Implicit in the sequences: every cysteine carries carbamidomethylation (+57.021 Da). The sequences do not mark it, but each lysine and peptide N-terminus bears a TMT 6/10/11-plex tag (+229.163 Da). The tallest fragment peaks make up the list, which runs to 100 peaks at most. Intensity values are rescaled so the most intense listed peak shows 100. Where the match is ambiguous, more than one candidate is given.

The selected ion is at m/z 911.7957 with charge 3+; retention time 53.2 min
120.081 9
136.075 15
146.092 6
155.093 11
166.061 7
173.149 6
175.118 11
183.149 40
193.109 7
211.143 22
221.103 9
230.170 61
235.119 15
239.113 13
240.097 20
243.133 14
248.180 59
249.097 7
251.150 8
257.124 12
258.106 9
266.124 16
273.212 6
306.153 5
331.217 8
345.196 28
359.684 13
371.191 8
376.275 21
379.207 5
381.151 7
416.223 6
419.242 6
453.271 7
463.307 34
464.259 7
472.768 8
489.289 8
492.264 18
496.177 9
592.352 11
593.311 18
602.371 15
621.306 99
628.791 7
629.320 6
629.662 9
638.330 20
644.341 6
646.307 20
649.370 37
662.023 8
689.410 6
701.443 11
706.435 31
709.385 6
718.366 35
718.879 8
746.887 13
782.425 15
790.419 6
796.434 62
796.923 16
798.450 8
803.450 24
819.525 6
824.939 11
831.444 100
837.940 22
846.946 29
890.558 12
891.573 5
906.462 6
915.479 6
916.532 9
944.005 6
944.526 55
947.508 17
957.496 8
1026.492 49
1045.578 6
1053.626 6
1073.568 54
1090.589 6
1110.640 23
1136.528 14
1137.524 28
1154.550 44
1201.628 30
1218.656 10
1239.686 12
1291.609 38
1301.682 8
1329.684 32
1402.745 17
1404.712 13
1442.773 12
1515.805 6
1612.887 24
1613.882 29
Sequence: DFEPILEQQIHQDDFGESK - confident
Elemental formula: C116[13C]8H187N27[15N]2O40
Calculated mass: 2732.3699 Da
Precursor mass error: -1.7 ppm
Bond coverage: 17 of 18
Protein's organism: Homo sapiens
Neutral mass: 2732.365 Da
Interpreted peaks:
* 120.081 = imm(F)
* 183.149 = int PI-CO
* 211.143 = int PI
* 230.170 = whole tag
* 240.097 = int EQ-H2O
* 243.133 = int LE
* 251.150 = int IH
* 257.124 = int QQ
* 258.106 = int EQ
* 266.124 = int HQ
* 345.196 = b1
* 371.191 = int LEQ
* 376.275 = y1
* 379.207 = int QIH
* 381.151 = int HQD
* 453.271 = int EPIL
* 463.307 = y2
* 492.264 = b2
* 496.177 = int HQDD
* 592.352 = y3
* 593.311 = a3
* 621.306 = b3
* 646.307 = y9^2
* 649.370 = y4
* 709.385 = int PILEQQ
* 718.366 = b4
* 790.419 = b11^2
* 796.434 = y5
* 803.450 = a5
* 831.444 = b5
* 916.532 = a6
* 944.526 = b6
* 1026.492 = y7
* 1045.578 = a7
* 1073.568 = b7
* 1137.524 = y8-NH3
* 1154.550 = y8
* 1201.628 = b8
* 1291.609 = y9
* 1329.684 = b9
* 1442.773 = b10

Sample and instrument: Source species: Homo sapiens. Digested with trypsin. How were the spectra acquired? On Orbitrap Fusion, using HCD.